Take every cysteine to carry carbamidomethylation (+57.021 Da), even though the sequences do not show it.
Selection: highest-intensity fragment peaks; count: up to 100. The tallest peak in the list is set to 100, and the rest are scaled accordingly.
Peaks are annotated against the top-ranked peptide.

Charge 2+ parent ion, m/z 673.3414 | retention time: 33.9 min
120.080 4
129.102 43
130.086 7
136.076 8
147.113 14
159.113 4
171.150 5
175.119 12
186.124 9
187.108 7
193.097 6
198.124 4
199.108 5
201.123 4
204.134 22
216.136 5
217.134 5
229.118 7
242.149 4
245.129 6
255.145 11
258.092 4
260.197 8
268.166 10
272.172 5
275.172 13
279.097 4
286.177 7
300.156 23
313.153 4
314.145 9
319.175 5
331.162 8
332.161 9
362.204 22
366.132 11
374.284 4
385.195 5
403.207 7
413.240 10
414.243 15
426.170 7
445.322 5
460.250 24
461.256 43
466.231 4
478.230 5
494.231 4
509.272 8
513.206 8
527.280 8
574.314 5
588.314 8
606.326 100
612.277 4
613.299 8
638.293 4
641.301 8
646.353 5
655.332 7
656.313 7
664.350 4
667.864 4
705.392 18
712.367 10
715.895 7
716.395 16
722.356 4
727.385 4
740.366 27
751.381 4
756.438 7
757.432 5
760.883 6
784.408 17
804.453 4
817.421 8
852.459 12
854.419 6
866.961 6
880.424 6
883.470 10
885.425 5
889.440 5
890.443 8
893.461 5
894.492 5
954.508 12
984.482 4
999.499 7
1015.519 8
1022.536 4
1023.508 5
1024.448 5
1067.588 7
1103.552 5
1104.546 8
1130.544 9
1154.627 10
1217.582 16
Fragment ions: y1 = 147.113 | y2 = 204.134 | y3 = 275.172 | y4 = 362.204 | y5 = 509.272 | y6 = 606.326 | y7 = 705.392 | y8 = 852.459 | y9 = 1015.519 | y10 = 1130.544 | y11 = 1217.582 | b2 = 216.136 | b3 = 331.162 | b4 = 494.231 | b5 = 641.301 | b6 = 740.366 | b8 = 984.482 | y1-H2O = 129.102 | y1-NH3 = 130.086 | y2-H2O = 186.124 | y2-NH3 = 187.108 | y6-H2O = 588.314 | b2-H2O = 198.124 | b2-NH3 = 199.108 | b3-H2O = 313.153 | b6-H2O = 722.356 | a4 = 466.231 | a5 = 613.299 | a6 = 712.367 | int. PFS = 332.161 | int. SDY = 366.132 | imm(F) = 120.080 | imm(Y) = 136.076
Top hit: KSDYFVPFSAGK [very high, 99%]
Precursor error: -2.3 ppm; Cleavages seen: 11 of 11; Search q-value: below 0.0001; Measured neutral mass: 1344.668 Da; Order not fixed by the main ion series: none

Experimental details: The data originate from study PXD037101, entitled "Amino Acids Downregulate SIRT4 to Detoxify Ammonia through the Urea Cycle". Sample organism: Mus musculus. Conditions of this sample: material: liver; extract: carbamyl-lysine peptide immunoenrichment. Proteins were proteolysed with trypsin. Acquisition: HCD on Orbitrap Fusion Lumos.